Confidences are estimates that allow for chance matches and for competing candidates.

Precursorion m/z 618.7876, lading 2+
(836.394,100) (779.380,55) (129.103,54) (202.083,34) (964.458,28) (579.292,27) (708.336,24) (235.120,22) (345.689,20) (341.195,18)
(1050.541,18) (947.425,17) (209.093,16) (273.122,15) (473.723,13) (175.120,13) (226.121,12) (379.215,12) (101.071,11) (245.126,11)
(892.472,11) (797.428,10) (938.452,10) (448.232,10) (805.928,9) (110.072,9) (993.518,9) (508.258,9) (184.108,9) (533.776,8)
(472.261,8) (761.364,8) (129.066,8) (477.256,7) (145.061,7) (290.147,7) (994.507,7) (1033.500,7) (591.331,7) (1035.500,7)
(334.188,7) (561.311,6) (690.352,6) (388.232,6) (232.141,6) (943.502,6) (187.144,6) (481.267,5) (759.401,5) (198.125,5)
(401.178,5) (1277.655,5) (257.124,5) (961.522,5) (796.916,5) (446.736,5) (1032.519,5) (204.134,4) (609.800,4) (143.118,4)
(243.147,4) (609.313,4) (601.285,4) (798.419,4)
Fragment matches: y1 +R (175.120), y2 +G (232.141), y3 +F (379.215), y4 +E (508.258), y5 +A (579.292), y6 +E (708.336), y7 +A (779.380), y8 +G (836.394), y9 +Q (964.458), y10 +A (1035.500), b2 +SG (145.061), b3 +G (202.083), b4 +A (273.122), b5 +Q (401.178), y7-H2O (761.364), y9-NH3 (947.425), y9-H2O(2+) (473.723), a4 (245.126), int GA (129.066), int GAQ (257.124), imm. Q (101.071)
Call: SGGAQGAEAEFGR
ID confidence: secure
Modifications: none | Monoisotopic mass: 1235.5531 Da | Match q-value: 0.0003 | Neutral mass: 1235.561 Da | Termini: one end was not made by the enzyme | Order not fixed by the main ion series: S1-G2

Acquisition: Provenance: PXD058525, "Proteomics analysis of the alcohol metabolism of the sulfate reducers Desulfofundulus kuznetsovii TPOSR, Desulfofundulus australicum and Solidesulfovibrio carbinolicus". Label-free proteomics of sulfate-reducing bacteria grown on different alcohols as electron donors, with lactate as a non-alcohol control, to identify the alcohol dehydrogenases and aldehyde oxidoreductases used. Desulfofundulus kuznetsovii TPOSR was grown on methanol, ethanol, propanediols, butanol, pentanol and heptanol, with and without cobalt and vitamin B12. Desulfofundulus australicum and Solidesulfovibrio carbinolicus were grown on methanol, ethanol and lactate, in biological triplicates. The enzyme used for digestion was trypsin. Instrument: Orbitrap Exploris 480 (fragmentation by HCD).